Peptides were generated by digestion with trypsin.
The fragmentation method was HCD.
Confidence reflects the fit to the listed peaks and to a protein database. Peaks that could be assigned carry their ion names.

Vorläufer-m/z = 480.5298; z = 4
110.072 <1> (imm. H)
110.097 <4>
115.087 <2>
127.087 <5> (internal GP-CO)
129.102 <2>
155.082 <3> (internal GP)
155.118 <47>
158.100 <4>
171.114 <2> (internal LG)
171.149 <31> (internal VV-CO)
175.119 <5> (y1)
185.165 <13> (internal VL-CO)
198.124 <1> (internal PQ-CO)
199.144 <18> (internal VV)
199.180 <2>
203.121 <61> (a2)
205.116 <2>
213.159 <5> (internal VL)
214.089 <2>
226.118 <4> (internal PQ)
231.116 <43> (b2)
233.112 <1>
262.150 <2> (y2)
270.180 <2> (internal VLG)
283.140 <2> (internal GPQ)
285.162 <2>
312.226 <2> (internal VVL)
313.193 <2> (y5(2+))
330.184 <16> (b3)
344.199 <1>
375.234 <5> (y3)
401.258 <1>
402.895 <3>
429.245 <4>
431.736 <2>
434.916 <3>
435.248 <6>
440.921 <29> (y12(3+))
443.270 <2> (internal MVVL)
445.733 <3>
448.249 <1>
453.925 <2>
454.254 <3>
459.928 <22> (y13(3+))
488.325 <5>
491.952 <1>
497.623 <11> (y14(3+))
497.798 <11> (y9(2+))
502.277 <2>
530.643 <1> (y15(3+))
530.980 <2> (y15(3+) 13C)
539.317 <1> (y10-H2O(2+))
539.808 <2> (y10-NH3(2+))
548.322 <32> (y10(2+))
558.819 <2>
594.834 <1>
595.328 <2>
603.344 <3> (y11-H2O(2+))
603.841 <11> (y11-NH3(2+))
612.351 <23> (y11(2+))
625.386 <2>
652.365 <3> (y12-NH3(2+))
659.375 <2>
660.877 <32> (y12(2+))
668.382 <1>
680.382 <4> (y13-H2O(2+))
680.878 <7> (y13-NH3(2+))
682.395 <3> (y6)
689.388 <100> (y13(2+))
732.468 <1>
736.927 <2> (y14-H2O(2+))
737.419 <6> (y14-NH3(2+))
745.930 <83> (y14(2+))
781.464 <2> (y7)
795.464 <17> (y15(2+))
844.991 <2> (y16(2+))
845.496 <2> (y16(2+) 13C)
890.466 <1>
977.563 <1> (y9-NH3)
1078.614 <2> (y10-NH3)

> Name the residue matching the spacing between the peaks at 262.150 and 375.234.
Spacing 113.084 -> leucine or isoleucine (L/I), residue mass 113.084.

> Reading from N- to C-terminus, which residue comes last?
R = arginine.

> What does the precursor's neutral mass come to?
By the relation M = (m/z − 1.00728) × 4, M is 1918.090 Da.

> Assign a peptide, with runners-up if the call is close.
VMVVLGPQTGRVGHLLSR, confident

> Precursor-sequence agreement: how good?
By calculation the m/z is 480.5306, which means an error of -1.8 ppm.

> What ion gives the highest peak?
The identity of the m/z 689.388 peak is y13(2+): the last 13 residues (GPQTGRVGHLLSR), charge 2+.

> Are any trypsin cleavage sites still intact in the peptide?
Number missed: 1, directly after R11.